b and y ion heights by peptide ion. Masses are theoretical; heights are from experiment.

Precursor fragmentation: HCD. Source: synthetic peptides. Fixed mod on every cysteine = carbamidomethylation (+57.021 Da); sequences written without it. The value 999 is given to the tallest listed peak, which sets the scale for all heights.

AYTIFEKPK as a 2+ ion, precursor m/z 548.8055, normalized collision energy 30
- (147.113 140) y1
- (235.108 430) b2
- (244.166 370) y2
- (324.689 20) y5 2+
- (336.155 360) b3
- (372.261 160) y3
- (381.231 40) y6 2+
- (431.755 240) y7 2+
- (449.239 40) b4
- (501.303 170) y4
- (513.287 160) y8 2+
- (596.308 20) b5
- (648.372 999) y5
- (761.456 440) y6
- (853.445 50) b7
- (862.503 759) y7
- (1025.567 30) y8

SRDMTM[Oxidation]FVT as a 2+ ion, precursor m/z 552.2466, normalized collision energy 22
- (120.066 250) y1
- (219.134 210) y2
- (366.202 40) y3
- (369.649 70) b6 2+
- (443.183 460) b7 2+
- (492.717 470) b8 2+
- (738.291 300) b6
- (885.359 999) b7
- (984.428 430) b8

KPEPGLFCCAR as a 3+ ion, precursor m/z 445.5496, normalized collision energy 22
- (175.119 30) y1
- (203.597 10) y3 2+
- (226.155 30) b2
- (246.156 60) y2
- (283.612 190) y4 2+
- (311.682 20) b6 2+
- (355.198 40) b3
- (357.147 440) y5 2+
- (385.216 40) b7 2+
- (406.187 380) y3
- (413.689 20) y6 2+
- (465.231 30) b8 2+
- (490.726 50) y8 2+
- (509.272 390) b5
- (566.217 949) y4
- (622.356 999) b6
- (713.286 330) y5
- (769.424 170) b7

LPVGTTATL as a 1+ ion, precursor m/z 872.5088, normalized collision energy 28
- (211.144 509) b2
- (233.150 140) y2
- (304.187 60) y3
- (310.213 260) b3
- (367.234 380) b4
- (405.234 70) y4
- (468.282 589) b5
- (506.282 80) y5
- (563.304 230) y6
- (569.329 470) b6
- (640.366 869) b7
- (662.372 90) y7
- (741.414 819) b8
- (759.425 999) y8

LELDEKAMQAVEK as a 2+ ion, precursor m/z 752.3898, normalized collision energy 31
- (147.113 310) y1
- (243.134 999) b2
- (276.155 420) y2
- (356.218 90) b3
- (375.224 150) y3
- (446.261 190) y4
- (452.750 60) y8 2+
- (471.245 170) b4
- (517.271 150) y9 2+
- (529.763 30) b9 2+
- (565.282 70) b10 2+
- (574.320 130) y5
- (574.784 170) y10 2+
- (600.288 80) b5
- (614.816 20) b11 2+
- (631.326 749) y11 2+
- (679.337 20) b12 2+
- (695.848 320) y12 2+
- (705.360 270) y6
- (728.383 50) b6
- (776.397 549) y7
- (799.420 140) b7
- (904.492 300) y8
- (930.460 80) b8
- (1033.535 230) y9
- (1058.519 70) b9
- (1129.556 150) b10
- (1148.562 310) y10
- (1228.624 90) b11
- (1261.646 250) y11
- (1357.667 60) b12
- (1390.688 20) y12